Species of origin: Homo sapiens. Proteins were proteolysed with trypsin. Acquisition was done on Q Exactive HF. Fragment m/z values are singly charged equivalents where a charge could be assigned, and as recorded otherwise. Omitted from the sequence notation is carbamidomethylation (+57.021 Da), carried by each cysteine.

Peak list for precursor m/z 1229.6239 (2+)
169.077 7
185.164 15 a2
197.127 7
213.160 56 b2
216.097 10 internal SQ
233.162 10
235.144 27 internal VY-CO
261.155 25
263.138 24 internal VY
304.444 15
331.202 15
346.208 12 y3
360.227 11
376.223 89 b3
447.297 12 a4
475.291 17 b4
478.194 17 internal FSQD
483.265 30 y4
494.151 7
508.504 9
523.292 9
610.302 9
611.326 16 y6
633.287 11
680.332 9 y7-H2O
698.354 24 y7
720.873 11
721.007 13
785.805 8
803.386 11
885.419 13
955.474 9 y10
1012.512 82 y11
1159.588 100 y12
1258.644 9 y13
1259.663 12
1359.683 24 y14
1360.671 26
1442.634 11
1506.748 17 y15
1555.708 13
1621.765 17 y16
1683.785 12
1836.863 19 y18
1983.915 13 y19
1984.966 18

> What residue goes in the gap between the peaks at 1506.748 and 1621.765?
Between the peaks lies a gap of 115.017, matching aspartate (D), for which the residue mass is 115.027.

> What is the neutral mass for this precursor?
2457.233 Da, obtained as 2 × (m/z − 1.00728).

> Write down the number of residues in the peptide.
Its length is 23 residues.

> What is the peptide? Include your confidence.
LVYVFSQDFTVFGGSLSGAHAQK [near certain]

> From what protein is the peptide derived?
Propionyl-CoA carboxylase beta chain, mitochondrial (PCCB, P05166), residues 118 to 140.

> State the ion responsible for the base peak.
The peak at m/z 1159.588 comes from y12, that is, the last 12 residues (FGGSLSGAHAQK), charge 1+.

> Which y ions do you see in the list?
y3, y4, y6, y7, y10, y11, y12, y13, y14, y15, y16, y18 and y19.